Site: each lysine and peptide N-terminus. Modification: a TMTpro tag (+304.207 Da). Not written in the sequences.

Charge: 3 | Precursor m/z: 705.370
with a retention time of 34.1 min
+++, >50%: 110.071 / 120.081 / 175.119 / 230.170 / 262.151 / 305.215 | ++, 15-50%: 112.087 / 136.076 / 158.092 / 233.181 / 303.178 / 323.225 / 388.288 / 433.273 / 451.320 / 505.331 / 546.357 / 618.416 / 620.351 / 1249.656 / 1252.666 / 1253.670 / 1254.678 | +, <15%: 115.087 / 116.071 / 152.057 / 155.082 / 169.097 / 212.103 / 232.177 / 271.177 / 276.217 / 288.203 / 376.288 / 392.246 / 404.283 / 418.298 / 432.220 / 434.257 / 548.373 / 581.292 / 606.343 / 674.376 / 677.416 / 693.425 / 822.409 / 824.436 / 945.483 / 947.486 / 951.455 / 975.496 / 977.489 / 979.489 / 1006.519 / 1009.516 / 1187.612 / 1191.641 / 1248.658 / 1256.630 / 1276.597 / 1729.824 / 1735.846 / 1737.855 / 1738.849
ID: QLFQYQEGVREEQR (high)
Modified residues: only the fixed ones | Chemical formula: C86[13C]7H145N25[15N]2O29 | Monoisotopic mass: 2113.0877 Da | Explained intensity: 32% | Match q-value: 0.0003 | Protein's organism: Homo sapiens | Observed mass: 2113.088 Da
Interpreted peaks: y1 at 175.119, immonium F at 120.081, cleaved tag at 305.215, y2 at 303.178, immonium Y at 136.076, y1-NH3 at 158.092, b1 at 433.273, immonium R-NH3 at 112.087, b2 at 546.357, b3 at 693.425, y10-NH3 at 1276.597, y3 at 432.220

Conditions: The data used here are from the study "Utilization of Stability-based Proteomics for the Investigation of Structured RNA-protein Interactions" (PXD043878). The sample originates from Homo sapiens. Protease used: trypsin. Acquisition details: instrument Orbitrap Exploris 480, fragmentation HCD.